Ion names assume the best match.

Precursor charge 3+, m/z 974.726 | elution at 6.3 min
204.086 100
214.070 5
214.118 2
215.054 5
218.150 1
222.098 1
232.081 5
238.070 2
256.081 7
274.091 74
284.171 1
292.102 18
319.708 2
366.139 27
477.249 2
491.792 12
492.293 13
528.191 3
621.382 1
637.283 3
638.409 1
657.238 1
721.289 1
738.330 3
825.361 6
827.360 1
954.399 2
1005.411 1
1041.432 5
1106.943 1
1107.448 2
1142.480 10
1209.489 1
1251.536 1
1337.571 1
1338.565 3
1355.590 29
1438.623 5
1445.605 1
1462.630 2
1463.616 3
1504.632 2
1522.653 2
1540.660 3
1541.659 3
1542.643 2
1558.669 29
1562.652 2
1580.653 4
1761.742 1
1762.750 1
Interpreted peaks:
204.086 → ox HexNAc
1355.590 → Y0
1558.669 → Y1
366.139 → ox HexHexNAc
1142.480 → y_10
825.361 → y_7
1041.432 → y_9
738.330 → y_6
637.283 → y_5
528.191 → ox Hex2HexNAc
214.118 → b_2
477.249 → y_4
954.399 → y_8
1762.750 → Y2+i
721.289 → y_6-NH3
218.150 → y_2
1761.742 → Y2
1209.489 → b_11
Peptide matches:
* NVTSESTC[Carbamidomethyl]C[Carbamidomethyl]VAK, glycosylated (about 1566 Da of glycan, composition uncertain), taking the precursor as the M+1 isotope peak (prob. 90%)

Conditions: The sample comes from Homo sapiens. Digestion enzyme: trypsin. The peptide ions were fragmented by HCD; the mass spectrometer was Q Exactive.